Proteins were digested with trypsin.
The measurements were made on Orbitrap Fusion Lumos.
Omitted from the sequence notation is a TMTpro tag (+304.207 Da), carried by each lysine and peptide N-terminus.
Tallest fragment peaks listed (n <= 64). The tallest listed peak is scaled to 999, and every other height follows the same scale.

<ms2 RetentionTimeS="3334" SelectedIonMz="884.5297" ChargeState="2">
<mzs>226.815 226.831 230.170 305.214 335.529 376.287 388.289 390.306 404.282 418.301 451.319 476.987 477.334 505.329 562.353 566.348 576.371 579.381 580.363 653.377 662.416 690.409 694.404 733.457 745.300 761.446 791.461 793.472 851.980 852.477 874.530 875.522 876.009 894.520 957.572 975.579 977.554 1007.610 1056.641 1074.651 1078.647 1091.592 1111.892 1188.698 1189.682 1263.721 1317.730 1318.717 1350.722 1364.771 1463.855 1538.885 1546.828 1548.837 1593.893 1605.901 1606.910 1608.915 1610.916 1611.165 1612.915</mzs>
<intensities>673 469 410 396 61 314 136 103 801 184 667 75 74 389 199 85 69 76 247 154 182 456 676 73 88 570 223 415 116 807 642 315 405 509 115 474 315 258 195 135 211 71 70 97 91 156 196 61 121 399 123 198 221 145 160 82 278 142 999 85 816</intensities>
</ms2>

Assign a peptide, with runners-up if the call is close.
VTGQALTVNEK
Match probability: 0.99

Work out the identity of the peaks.
mz,ion
305.214,intact tag
376.287,a1
404.282,b1
451.319,y1
477.334,a2
505.329,b2
562.353,b3
580.363,y2
662.416,a4
690.409,b4
694.404,y3
733.457,a5
761.446,b5
793.472,y4
874.530,b6
875.522,p-H2O++
876.009,p-NH3++
894.520,y5
957.572,b7-H2O
975.579,b7
1007.610,y6
1056.641,b8-H2O
1074.651,b8
1078.647,y7
1188.698,b9
1189.682,y8-NH3
1263.721,y9
1317.730,b10
1364.771,y10

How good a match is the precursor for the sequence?
Theory gives m/z 884.5266; the error is then +3.4 ppm.